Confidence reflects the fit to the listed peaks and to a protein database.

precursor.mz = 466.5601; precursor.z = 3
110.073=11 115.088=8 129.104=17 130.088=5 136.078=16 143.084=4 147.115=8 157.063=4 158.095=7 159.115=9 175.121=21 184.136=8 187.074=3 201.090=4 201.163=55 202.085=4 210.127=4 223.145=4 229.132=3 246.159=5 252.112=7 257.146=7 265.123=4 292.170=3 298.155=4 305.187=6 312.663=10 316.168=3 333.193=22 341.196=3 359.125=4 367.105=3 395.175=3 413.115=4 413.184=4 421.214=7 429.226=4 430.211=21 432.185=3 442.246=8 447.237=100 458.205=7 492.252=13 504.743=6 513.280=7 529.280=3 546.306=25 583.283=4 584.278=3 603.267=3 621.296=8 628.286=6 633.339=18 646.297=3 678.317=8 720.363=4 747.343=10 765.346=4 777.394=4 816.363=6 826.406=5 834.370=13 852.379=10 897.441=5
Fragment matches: 175.121 -> y1 +R, 246.159 -> y2 +A, 333.193 -> y3 +S, 447.237 -> y4 +N, 546.306 -> y5 +V, 633.339 -> y6 +S, 777.394 -> y8 +GS, 292.170 -> b2 +KY, 421.214 -> b3 +E, 492.252 -> b4 +A, 621.296 -> b5 +E, 678.317 -> b6 +G, 765.346 -> b7 +S, 852.379 -> b8 +S, 158.095 -> y1-NH3, 229.132 -> y2-NH3, 316.168 -> y3-NH3, 429.226 -> y4-H2O, 430.211 -> y4-NH3, 529.280 -> y5-NH3, 747.343 -> b7-H2O, 834.370 -> b8-H2O, 187.074 -> internal EG, 201.090 -> internal EA, 202.085 -> internal NS, 136.078 -> Imm-Y
Leading candidate: KYEAEGSSVNSAR, probability 99%
Modifications: none; Chemical formula: C57H92N18O23; Intensity explained: 56%; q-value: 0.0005; Protein: Blanks (blanks, Q9VRL8); Protein positions: 157-169; Protein's organism: Drosophila melanogaster; Order not fixed by the main ion series: K1-Y2

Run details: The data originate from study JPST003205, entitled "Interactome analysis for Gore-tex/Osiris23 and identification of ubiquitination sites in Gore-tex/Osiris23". Origin (species): Drosophila melanogaster. Experimental condition: strain: Schneider 2 (S2) cells; material: cultured cells; medium: Sf-900II serum-free medium. Cleavage enzyme: trypsin.